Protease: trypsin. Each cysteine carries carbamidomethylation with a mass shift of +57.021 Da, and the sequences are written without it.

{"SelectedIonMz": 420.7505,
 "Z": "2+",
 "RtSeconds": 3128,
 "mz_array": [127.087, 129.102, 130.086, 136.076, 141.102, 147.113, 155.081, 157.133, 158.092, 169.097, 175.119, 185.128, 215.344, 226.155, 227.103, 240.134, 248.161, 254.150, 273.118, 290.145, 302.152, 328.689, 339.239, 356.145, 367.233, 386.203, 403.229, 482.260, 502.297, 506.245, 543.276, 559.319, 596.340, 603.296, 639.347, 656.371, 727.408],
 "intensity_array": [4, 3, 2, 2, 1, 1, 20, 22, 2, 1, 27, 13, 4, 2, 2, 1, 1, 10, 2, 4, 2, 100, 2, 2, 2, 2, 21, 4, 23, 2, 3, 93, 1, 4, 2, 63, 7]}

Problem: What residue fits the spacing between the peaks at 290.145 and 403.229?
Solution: The separation is 113.084, consistent with leucine or isoleucine (L/I) at residue mass 113.084.

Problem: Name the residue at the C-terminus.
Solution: The residue is arginine (R).

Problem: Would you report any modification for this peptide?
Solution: The answer is yes: formylation on S7.

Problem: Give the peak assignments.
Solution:
* 175.119 = y_1 +R
* 290.145 = y_2 +S[+27.9949]
* 403.229 = y_3 +I
* 502.297 = y_4 +V
* 559.319 = y_5 +G
* 656.371 = y_6 +P
* 328.689 = y_6^2
* 727.408 = y_7 +A
* 185.128 = b_2 +IA
* 158.092 = y_1-17
* 273.118 = y_2-17
* 386.203 = y_3-17
* 639.347 = y_6-17
* 157.133 = a_2
* 127.087 = internal PG-28
* 141.102 = internal AP-28
* 155.081 = internal PG
* 169.097 = internal AP
* 254.150 = internal PGV
* 367.233 = internal PGVI
* 482.260 = internal PGVIS[+27.9949]

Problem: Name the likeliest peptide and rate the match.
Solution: IAPGVIS[+27.9949]R (good, 90%)

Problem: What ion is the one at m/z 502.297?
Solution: What appears at m/z 502.297 is y_4, namely the last 4 residues (VISR), charge 1+.

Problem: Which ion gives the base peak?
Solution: The signal at m/z 328.689 corresponds to y_6^2, namely the last 6 residues (PGVISR), charge 2+.